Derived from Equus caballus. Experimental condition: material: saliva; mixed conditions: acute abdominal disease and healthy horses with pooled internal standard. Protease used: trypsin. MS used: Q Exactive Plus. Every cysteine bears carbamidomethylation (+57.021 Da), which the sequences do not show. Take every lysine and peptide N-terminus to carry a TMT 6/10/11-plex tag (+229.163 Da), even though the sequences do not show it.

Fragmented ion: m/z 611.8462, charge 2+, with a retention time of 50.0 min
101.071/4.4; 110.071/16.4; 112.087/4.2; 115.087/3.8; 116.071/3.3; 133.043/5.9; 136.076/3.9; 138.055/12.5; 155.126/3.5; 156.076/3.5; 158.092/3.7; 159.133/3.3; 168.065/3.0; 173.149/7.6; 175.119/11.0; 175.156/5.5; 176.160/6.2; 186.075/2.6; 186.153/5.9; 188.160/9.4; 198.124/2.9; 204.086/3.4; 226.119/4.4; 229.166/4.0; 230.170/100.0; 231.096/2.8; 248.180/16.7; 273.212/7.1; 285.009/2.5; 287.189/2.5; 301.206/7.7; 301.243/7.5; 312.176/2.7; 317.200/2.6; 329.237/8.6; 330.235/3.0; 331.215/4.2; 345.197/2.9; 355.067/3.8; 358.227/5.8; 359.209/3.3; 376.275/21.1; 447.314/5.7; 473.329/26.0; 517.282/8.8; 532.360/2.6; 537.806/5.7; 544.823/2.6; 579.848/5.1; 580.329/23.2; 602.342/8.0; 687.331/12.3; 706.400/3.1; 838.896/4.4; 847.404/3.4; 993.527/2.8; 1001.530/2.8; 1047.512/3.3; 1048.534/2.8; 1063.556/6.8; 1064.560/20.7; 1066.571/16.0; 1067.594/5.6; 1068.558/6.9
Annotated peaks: 133.043 [immonium C(cam)]; 230.170 [intact tag]; 273.212 [a1]; 301.206 [b1]; 345.197 [y4-NH3(2+)]; 376.275 [y1]; 447.314 [y2]; 517.282 [b3]; 706.400 [y4]; 847.404 [b6]
Potential peptides:
1) ATDCVAK 0.40
2) none of these 0.60
Observed mass: 1221.678 Da